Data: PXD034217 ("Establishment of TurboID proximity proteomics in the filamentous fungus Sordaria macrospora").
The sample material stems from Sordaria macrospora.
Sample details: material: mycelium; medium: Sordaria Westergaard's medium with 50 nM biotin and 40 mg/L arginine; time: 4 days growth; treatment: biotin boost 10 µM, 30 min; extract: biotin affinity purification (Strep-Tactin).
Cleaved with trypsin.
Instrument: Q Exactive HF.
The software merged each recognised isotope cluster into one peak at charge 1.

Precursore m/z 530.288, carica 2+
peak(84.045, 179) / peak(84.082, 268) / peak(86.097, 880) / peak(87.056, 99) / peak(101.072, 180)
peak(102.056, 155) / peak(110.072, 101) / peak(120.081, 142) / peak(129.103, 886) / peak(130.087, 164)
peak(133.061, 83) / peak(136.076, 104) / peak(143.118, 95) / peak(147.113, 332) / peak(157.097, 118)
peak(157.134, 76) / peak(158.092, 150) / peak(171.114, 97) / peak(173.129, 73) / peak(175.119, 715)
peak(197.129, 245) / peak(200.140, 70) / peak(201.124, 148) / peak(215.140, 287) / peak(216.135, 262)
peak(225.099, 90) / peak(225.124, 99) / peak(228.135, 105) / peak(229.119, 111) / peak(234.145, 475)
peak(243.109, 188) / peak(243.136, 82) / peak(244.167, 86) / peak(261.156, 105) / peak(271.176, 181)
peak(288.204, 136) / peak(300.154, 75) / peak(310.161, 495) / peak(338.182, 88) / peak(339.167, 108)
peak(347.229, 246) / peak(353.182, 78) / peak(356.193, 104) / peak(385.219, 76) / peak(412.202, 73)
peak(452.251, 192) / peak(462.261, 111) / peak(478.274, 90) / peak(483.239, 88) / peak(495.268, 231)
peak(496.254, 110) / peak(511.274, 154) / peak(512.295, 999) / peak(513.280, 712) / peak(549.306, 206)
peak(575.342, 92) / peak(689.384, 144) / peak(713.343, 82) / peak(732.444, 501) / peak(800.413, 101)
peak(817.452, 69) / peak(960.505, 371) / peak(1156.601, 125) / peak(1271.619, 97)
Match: ELQNLDSLK - high, 90%; or ELQNLDLSK - very low, 10%
Two adjacent residues could be the other way round.
Modified residues: none; Elemental formula: C45H78N12O17; Monoisotopic mass: 1058.5608 Da; Source protein: Protein phosphatase 1 regulatory subunit 7 (SMACR_04650, A0A8S8ZHM9); Protein positions: 172-180; Species: Sordaria macrospora
Assignments (best match):
  147.113 y1
  347.229 y3
  462.261 y4
  575.342 y5
  689.384 y6
  817.452 y7
  243.136 b2
  713.343 b6
  129.103 y1-H2O
  130.087 y1-NH3
  800.413 y7-NH3
  225.124 b2-H2O
  353.182 b3-H2O
  102.056 a1
  215.140 a2
  356.193 internal LQN
  84.045 immonium E-H2O
  84.082 immonium K-NH3
  86.097 immonium L/I
  87.056 immonium N
  101.072 immonium Q